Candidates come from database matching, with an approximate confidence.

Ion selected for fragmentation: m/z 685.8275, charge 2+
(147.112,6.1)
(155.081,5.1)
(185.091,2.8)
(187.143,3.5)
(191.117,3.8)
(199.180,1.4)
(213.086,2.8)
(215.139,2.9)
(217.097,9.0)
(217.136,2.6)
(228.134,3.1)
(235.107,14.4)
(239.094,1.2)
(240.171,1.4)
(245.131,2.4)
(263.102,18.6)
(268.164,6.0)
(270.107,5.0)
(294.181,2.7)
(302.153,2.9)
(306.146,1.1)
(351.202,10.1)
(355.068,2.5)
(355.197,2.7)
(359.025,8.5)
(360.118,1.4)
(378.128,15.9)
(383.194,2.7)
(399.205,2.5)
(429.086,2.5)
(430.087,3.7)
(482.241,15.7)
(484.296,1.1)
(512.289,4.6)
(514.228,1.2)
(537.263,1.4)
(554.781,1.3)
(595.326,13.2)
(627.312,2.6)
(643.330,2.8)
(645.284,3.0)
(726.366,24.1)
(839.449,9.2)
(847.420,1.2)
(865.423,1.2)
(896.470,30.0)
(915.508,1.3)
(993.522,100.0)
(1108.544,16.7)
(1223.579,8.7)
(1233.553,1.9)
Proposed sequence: FDDPGLMLMGFK (99%)
PTMs: none
Calculated mass: 1369.6410 Da
Precursor error: -0.4 ppm
Explained intensity: 85%
Bond coverage: 11 of 11
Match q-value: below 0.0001
From protein: X-ray repair cross-complementing protein 6 (XRCC6, P12956)
Location: 340-351
Order not fixed by the main ion series: none
Fragment ions: {"y1": 147.112, "internal-PG": 155.081, "internal-DP-CO": 185.091, "internal-DP": 213.086, "internal-LM-CO": 217.136, "a2": 235.107, "internal-LM": 245.131, "b2": 263.102, "internal-PGL": 268.164, "internal-DPG": 270.107, "y2": 294.181, "internal-GLM": 302.153, "y3": 351.202, "b3-H2O": 360.118, "b3": 378.128, "internal-DPGL": 383.194, "internal-PGLM": 399.205, "y4": 482.241, "internal-PGLML": 512.289, "y10 2+": 554.781, "y5": 595.326, "internal-PGLMLM": 643.330, "b6": 645.284, "y6": 726.366, "y7": 839.449, "y8": 896.470, "y9": 993.522, "y10": 1108.544, "y11": 1223.579}

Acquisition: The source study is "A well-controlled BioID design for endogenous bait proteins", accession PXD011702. The sample is from Homo sapiens. Recorded for this sample: strain: HCT116; material: cells; treatment: doxorubicin and biotin; dose: doxorubicin 1 µM; biotin 50 µM; time: 24 h; medium: McCoy's 5A with dialyzed FBS; extract: streptavidin enrichment of biotinylated proteins. The protease used was trypsin. Acquisition instrument: Q Exactive. Fragments with a clear isotope pattern were recalculated as singly charged ions.